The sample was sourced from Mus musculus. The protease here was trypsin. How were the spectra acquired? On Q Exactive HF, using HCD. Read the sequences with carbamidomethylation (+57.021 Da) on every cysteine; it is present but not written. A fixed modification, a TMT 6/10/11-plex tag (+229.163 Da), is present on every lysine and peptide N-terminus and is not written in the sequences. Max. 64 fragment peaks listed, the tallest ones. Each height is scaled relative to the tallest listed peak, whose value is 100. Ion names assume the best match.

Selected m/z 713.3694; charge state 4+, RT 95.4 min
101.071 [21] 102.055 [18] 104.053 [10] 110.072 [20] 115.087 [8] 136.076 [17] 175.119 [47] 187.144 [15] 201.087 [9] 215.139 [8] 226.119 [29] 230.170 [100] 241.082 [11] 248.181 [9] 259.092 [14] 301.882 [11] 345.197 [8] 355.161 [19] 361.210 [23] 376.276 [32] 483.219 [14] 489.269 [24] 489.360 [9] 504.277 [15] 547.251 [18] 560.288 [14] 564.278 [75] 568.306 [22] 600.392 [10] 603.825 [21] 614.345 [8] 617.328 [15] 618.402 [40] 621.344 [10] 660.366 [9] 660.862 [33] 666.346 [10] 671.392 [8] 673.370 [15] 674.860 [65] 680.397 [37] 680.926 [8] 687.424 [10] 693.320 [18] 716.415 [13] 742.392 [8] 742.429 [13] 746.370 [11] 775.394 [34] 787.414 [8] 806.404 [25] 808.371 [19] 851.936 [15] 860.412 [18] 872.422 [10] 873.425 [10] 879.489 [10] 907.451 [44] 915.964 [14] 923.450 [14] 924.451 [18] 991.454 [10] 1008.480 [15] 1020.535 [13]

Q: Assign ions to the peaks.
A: 101.071 [Q immonium]; 102.055 [E immonium]; 104.053 [M immonium]; 136.076 [Y immonium]; 175.119 [y1]; 230.170 [cleaved tag]; 355.161 [int PQE]; 361.210 [b1]; 483.219 [int PQEQ]; 489.269 [b2]; 547.251 [y4-NH3]; 564.278 [y4]; 617.328 [b3]; 666.346 [b7-NH3²⁺]; 674.860 [b7²⁺]; 693.320 [y5]; 746.370 [b4]; 787.414 [b9²⁺]; 806.404 [y6]; 851.936 [b10²⁺]; 860.412 [b5]; 907.451 [y7]; 915.964 [b11²⁺]; 991.454 [b6]; 1020.535 [y8]

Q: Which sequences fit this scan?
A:
  MQQENMKPQEQLTLEPYER | 0.99

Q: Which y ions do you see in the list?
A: y1, y4, y5, y6, y7 and y8.